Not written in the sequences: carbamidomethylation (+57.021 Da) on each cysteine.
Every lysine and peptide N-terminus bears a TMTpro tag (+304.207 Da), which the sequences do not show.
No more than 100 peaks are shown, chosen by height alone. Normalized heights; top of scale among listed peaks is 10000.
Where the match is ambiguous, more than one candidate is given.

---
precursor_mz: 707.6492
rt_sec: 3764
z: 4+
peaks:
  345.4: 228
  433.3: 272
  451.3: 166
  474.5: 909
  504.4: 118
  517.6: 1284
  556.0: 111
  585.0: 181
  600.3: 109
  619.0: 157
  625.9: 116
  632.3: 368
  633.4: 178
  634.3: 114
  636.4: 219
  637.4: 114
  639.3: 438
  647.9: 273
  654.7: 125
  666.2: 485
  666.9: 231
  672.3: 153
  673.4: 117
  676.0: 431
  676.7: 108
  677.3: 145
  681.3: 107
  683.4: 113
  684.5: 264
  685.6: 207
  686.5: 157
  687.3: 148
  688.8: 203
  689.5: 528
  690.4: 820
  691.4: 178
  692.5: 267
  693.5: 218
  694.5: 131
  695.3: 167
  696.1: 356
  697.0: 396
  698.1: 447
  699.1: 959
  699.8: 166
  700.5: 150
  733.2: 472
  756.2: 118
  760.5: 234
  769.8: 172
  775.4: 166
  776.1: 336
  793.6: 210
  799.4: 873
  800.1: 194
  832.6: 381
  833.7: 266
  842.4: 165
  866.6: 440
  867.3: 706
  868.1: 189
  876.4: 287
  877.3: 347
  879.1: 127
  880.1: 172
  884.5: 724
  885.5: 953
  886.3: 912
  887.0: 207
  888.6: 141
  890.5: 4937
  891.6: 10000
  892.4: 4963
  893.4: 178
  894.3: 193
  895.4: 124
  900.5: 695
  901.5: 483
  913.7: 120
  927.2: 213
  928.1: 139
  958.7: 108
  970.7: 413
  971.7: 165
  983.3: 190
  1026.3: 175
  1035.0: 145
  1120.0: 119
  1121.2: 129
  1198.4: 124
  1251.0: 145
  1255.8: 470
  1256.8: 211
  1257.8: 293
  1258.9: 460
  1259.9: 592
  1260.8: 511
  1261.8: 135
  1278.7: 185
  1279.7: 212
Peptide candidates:
#1 QAQGAQSTSDEKRPVGQK: 0.99
Modified residues: only the fixed ones; Elemental formula: C101[13C]21H206N30[15N]6O39; Theoretical neutral mass: 2826.5770 Da; Precursor error: -3.3 ppm; Share of listed intensity explained: 9%; Cleavages seen: 8 of 17; Protein's organism: Homo sapiens; Residues whose order the peaks leave open: A2-Q3, Q6-S7, S9-R13, P14-V15, G16-K18
Peak assignments: {"799.4": "y17 3+", "690.4": "y13 3+", "689.5": "b4", "832.6": "y5", "632.3": "b3", "876.4": "y10 2+", "760.5": "b5", "636.4": "y3", "927.2": "y11 2+", "633.4": "b3 isotope", "637.4": "y3 isotope"}

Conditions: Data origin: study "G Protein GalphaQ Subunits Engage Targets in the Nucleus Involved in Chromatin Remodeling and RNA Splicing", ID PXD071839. Species: Homo sapiens. Experimental condition: strain: HEK293A; material: cells; extract: streptavidin pulldown of biotinylated proteins; multiplexed conditions: Galphaq(Q209L)-TurboID, Galphaq(wild type)-TurboID, TurboID-CaaX control. Digestion: trypsin. MS2 spectra: CID, acquired on Orbitrap Fusion. The fragment scans are low resolution (about ±0.5 m/z).